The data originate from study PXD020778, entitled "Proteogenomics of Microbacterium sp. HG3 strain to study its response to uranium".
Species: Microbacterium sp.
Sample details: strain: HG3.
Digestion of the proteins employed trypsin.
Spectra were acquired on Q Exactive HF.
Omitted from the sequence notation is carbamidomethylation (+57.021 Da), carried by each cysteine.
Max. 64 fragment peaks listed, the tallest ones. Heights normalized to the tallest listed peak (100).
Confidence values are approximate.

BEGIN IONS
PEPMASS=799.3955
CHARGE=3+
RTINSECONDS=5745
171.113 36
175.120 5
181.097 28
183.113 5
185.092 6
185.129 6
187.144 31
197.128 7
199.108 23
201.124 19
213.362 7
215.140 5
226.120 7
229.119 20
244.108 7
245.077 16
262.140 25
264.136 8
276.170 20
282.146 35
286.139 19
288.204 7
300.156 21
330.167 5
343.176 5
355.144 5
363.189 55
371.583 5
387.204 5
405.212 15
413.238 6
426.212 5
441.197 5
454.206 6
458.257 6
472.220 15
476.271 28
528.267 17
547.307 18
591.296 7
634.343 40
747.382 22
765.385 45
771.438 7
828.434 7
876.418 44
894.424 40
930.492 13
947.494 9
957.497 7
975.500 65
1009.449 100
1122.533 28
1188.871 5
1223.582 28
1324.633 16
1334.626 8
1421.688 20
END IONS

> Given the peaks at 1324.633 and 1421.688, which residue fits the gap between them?
A difference of 97.055 is observed; it matches proline (P), residue mass 97.053.

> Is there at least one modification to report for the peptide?
No reportable modification.

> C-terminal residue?
Residue: lysine (K).

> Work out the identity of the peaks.
internal PT-CO 171.113; internal PT-H2O 181.097; internal AL 185.129; internal TL-CO 187.144; internal VP 197.128; internal PT 199.108; internal VE-CO 201.124; internal TL 215.140; internal VE 229.119; internal WG 244.108; internal DE 245.077; y2 262.140; b2 276.170; internal PTT-H2O 282.146; internal GVE 286.139; internal PTT 300.156; internal TLD 330.167; internal WGV 343.176; y3 363.189; b3-H2O 387.204; b3 405.212; internal PTTL 413.238; y4-H2O 458.257; internal EWGV 472.220; y4 476.271; b9-NH3^2+ 528.267; y5 547.307; b4 591.296; y6 634.343; b6 747.382; y7 765.385; b7 876.418; y8 894.424; a8 947.494; b8-H2O 957.497; b8 975.500; y9 1009.449; y10 1122.533; y11 1223.582; y12 1324.633; y13 1421.688

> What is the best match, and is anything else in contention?
FKEWGVEVPTTLDEMSALTDK
ID confidence: very high, 99%
Other candidates: none

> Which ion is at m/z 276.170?
m/z 276.170 is due to b2, that is, the first 2 residues (FK), charge 1+.

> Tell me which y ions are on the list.
y2, y3, y4, y5, y6, y7, y8, y9, y10, y11, y12 and y13.

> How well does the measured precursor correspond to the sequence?
The theoretical value, m/z 799.3945, yields a relative error of +1.2 ppm.